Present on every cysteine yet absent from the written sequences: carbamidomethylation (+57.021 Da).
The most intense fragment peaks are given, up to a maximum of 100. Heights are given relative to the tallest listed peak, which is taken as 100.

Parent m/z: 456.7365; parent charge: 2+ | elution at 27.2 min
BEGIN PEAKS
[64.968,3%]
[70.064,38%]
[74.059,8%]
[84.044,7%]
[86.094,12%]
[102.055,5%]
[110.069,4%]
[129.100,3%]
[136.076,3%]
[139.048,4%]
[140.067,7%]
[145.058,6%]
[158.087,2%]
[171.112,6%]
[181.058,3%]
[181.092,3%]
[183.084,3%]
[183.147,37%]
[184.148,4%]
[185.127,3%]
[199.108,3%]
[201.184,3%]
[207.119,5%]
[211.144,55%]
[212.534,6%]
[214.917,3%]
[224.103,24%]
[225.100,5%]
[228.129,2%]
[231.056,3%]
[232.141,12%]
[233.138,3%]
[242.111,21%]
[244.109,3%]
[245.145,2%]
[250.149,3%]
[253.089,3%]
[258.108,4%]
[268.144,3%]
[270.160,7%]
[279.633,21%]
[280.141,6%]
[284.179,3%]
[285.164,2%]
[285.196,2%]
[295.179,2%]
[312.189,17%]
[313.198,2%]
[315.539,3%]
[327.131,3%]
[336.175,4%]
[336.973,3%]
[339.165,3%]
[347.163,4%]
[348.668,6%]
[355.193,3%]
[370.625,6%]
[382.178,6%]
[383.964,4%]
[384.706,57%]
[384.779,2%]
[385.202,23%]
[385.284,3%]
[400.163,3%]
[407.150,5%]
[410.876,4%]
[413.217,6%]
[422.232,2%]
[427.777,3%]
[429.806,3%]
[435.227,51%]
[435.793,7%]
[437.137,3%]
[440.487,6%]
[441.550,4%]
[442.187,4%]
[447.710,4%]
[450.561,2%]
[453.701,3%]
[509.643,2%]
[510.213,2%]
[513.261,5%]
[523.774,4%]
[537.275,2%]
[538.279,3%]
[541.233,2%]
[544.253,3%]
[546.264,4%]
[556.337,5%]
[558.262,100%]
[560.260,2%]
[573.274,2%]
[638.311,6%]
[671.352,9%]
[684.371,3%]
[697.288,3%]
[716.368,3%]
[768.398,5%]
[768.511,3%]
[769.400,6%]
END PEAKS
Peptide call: (+43.01)-TPLPNDGR (confidence 80%)
Neutral mass: 911.458 Da
Peak assignments: 70.064 -> imm. P, 74.059 -> imm. T, 86.094 -> imm. L/I, 145.058 -> b1, 224.103 -> b2-18, 232.141 -> y2, 242.111 -> b2, 279.633 -> y5^2+, 327.131 -> int(PND), 336.175 -> y6^2+, 347.163 -> y3, 355.193 -> b3, 384.706 -> y7^2+, 541.233 -> y5-17, 558.262 -> y5, 671.352 -> y6, 768.398 -> y7

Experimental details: Organism(s): Haloferax mediterranei ATCC 33500. Sample conditions: strain: R-4 (ATCC 33500); material: membrane fraction (detergent micelles); genotype: wild type; treatment: anaerobic with 50 mM nitrate (denitrifying); time: 6 days anaerobic incubation; medium: 20% salt water with 0.5% yeast extract; extract: Triton X-100 solubilised membrane proteins; method: reversed-phase peptide LC, positive ESI QTOF, Auto MS/MS. The digesting enzyme was trypsin. The fragments were produced by CID.